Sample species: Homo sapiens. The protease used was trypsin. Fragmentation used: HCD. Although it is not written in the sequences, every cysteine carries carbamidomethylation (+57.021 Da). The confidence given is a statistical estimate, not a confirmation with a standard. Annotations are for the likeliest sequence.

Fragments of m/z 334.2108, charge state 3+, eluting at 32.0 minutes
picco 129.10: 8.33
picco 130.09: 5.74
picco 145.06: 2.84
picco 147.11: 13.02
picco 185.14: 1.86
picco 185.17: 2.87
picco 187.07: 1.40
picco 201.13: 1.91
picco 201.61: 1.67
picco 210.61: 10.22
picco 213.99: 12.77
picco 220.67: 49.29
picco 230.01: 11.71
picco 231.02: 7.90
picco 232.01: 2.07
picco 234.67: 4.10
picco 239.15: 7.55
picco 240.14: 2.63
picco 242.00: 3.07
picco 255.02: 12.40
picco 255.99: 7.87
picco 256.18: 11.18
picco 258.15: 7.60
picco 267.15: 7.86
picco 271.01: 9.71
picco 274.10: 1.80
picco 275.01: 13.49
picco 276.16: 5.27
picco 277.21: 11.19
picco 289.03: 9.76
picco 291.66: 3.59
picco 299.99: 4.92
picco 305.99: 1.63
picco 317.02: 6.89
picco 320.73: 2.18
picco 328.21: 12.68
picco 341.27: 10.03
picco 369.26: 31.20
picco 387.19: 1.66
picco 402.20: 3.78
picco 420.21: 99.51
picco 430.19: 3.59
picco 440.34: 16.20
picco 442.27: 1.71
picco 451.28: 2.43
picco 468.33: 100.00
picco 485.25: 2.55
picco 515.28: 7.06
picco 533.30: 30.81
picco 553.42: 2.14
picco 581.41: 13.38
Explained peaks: 147.11 is y1 +K, 276.16 is y2 +E, 420.21 is y4 +SG, 210.61 is y4(2+), 533.30 is y5 +L, 267.15 is y5(2+), 451.28 is y8(2+) +RLV, 256.18 is b2 +VR, 369.26 is b3 +L, 185.14 is b3(2+), 468.33 is b4 +V, 234.67 is b4(2+), 581.41 is b5 +L, 129.10 is y1-H2O, 130.09 is y1-NH3, 258.15 is y2-H2O, 402.20 is y4-H2O, 201.61 is y4-H2O(2+), 515.28 is y5-H2O, 442.27 is y8-H2O(2+), 239.15 is b2-NH3, 341.27 is a3, 440.34 is a4, 553.42 is a5, 328.21 is prec-H2O(3+), 145.06 is internal SG, 187.07 is internal GE, 201.13 is internal LS, 274.10 is internal SGE, 387.19 is internal LSGE
Peptide call: VRLVLSGEK - firm
Elemental formula: C44H81N13O13
Calculated monoisotopic mass: 999.6077 Da
Bond coverage: 7 of 8
Order not fixed by the main ion series: S6-G7